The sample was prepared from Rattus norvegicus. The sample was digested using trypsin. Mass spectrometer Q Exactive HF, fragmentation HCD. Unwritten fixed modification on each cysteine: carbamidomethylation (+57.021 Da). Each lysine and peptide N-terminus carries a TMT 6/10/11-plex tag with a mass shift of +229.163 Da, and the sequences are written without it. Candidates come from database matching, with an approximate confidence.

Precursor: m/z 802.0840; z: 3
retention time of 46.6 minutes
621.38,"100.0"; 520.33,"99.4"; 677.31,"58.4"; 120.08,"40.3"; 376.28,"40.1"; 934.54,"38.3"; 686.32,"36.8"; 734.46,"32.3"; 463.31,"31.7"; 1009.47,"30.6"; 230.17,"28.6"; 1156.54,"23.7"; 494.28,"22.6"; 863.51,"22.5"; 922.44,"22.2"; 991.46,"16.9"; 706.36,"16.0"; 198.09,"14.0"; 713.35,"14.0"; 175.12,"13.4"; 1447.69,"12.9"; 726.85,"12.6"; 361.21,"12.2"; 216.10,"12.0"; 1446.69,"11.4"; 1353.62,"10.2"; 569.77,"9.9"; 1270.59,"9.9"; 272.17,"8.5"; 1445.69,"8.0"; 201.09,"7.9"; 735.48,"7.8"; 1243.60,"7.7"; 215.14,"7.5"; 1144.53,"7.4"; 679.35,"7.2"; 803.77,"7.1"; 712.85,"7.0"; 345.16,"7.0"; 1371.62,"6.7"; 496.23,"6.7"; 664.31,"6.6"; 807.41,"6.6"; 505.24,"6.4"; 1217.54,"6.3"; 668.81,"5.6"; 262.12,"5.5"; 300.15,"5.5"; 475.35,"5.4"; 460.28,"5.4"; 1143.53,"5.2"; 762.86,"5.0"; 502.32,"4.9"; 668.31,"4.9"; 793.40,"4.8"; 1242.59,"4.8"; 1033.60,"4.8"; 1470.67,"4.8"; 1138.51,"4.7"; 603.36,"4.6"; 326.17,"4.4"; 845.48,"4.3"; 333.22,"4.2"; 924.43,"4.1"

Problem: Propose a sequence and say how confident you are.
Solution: TYPDTDSFNTVAEITGSK [99%]

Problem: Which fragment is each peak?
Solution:
120.08: Imm-F
198.09: int. NT-18
201.09: int. AE
215.14: int. IT
216.10: int. NT
230.17: cleaved tag
262.12: int. FN
300.15: int. VAE
376.28: y1
463.31: y2
494.28: b2
502.32: y3-18
520.33: y3
603.36: y4-18
621.38: y4
706.36: b4
734.46: y5
807.41: b5
863.51: y6
922.44: b6
934.54: y7
991.46: b7-18
1009.47: b7
1033.60: y8
1156.54: b8
1242.59: a9
1270.59: b9
1353.62: b10-18
1371.62: b10

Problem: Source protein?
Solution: Carboxypeptidase Q (Cpq, Q6IRK9), residues 262 to 279; the same sequence is also encoded elsewhere (other genes: 1).

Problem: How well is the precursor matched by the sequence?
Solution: A theoretical m/z of 802.0810 puts the error at +3.8 ppm.

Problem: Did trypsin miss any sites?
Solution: No missed cleavages.

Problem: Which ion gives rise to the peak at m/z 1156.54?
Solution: Peak at m/z 1156.54, assigned b8: the first 8 residues (TYPDTDSF), charge 1+.